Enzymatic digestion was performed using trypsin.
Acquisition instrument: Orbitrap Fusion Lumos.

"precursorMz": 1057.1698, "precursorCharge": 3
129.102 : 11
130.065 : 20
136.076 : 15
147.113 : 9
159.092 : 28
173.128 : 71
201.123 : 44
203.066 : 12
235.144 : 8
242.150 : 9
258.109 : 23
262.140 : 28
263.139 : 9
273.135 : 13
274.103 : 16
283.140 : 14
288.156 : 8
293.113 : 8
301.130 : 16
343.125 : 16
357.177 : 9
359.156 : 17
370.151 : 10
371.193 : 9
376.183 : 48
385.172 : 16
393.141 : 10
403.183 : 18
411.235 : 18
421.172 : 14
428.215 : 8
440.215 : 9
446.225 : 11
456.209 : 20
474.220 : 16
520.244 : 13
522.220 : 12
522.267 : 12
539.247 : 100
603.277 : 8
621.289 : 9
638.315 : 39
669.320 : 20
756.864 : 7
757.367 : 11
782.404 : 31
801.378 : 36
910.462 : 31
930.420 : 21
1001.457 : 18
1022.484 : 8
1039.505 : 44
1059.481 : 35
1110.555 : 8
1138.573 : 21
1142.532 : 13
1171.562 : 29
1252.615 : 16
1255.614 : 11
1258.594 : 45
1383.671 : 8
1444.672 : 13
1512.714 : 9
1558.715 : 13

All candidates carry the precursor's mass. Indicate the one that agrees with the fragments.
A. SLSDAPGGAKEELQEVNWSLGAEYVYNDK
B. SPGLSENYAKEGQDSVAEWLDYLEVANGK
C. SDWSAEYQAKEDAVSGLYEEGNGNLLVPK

The answer is A.

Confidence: 0.99
Annotation: 129.102 [y1-18] | 136.076 [imm Y] | 147.113 [y1] | 159.092 [imm W] | 173.128 [a2] | 201.123 [b2] | 203.066 [int. SD] | 235.144 [int. YV-28] | 242.150 [int. LQ] | 258.109 [int. QE] | 262.140 [y2] | 263.139 [int. YV] | 273.135 [int. NW-28] | 274.103 [int. SDA] | 283.140 [int. APGG] | 288.156 [b3] | 293.113 [int. EY] | 301.130 [int. NW] | 357.177 [int. QEV] | 359.156 [y3-17] | 371.193 [int. ELQ] | 376.183 [y3] | 385.172 [b4-18] | 393.141 [int. YND] | 403.183 [b4] | 411.235 [int. PGGAK] | 421.172 [int. GAEY] | 446.225 [a5] | 456.209 [b5-18] | 474.220 [b5] | 522.220 [y4-17] | 539.247 [y4] | 621.289 [y5-17] | 638.315 [y5] | 756.864 [b15^2+] | 757.367 [b15^2+ 13C] | 801.378 [y6] | 930.420 [y7] | 1001.457 [y8] | 1142.532 [b12] | 1171.562 [y10] | 1255.614 [b13] | 1258.594 [y11] | 1383.671 [b14] | 1444.672 [y12] | 1512.714 [b15] | 1558.715 [y13]